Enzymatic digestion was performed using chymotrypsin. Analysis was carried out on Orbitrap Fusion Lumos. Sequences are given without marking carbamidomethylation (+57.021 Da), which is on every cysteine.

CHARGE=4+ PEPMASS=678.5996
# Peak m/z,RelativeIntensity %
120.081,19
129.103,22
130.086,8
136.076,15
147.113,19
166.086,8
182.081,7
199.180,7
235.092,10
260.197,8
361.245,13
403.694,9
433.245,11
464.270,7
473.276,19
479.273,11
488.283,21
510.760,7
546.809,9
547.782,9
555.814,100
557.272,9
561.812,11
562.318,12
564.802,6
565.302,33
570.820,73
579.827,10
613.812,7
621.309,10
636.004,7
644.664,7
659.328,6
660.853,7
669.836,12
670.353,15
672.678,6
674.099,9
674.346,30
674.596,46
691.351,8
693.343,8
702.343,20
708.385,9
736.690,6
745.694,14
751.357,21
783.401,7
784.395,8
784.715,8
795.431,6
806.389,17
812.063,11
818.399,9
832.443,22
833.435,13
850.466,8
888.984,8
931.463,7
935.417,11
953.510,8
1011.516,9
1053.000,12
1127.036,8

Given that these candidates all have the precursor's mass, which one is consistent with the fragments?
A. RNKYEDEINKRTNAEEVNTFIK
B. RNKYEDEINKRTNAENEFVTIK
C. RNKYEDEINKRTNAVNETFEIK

The peptide is RNKYEDEINKRTNAENEFVTIK (B). Matched b and y ions per candidate: 15 for A, 21 for B and 12 for C.

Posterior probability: 0.99
Fragment annotation:
147.113  y1
260.197  y2
361.245  y3
850.466  y7
832.443  y14²⁺
888.984  y15²⁺
953.510  y16²⁺
636.004  y16³⁺
674.346  y17³⁺
562.318  b4
691.351  b5
806.389  b6
403.694  b6²⁺
935.417  b7
931.463  b15²⁺
621.309  b15³⁺
659.328  b16³⁺
1053.000  b17²⁺
702.343  b17³⁺
751.357  b18³⁺
784.395  b19³⁺
129.103  y1-H2O
130.086  y1-NH3
833.435  y7-NH3
674.099  precursor-H2O⁴⁺
120.081  immonium F
136.076  immonium Y